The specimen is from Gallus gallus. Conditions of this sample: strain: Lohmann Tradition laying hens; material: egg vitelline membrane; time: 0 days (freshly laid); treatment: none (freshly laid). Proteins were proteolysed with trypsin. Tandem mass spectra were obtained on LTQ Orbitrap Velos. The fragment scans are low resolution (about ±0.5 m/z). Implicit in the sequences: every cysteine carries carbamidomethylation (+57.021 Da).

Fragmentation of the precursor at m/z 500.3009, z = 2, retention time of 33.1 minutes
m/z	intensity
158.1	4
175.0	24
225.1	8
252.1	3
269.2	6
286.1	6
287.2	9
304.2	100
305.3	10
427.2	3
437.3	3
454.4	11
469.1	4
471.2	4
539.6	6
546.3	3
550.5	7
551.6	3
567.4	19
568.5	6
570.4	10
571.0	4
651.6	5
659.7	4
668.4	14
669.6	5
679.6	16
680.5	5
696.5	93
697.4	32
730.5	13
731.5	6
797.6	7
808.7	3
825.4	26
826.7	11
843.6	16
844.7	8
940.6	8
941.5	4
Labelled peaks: {"y1 +R": 175.0, "y2 +E": 304.2, "y4 +LE": 546.3, "y6 +AL": 730.5, "y7 +L": 843.6, "b4": 454.4, "b5 +L": 567.4, "b6 +E": 696.5, "b7 +E": 825.4, "y1-NH3": 158.1, "y2-H2O": 286.1, "y2-NH3": 287.2, "b2-H2O": 252.1, "b4-NH3": 437.3, "b5-NH3": 550.5, "b6-NH3": 679.6, "a6": 668.4, "b5-NH3 M+1": 551.6, "b5 M+1": 568.5, "b6-NH3 M+1": 680.5, "b6 M+1": 697.4, "y6 M+1": 731.5, "y7 M+1": 844.7}
Rank 1: RLALLEER
How sure: 0.99
Modifications: none | Elemental formula: C43H78N14O13 | Theoretical neutral mass: 998.5873 Da | Matched intensity: 81% | Bonds covered: 6 of 7 | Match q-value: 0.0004 | Taxon: Gallus gallus | Stretches of unproven order: A3-L4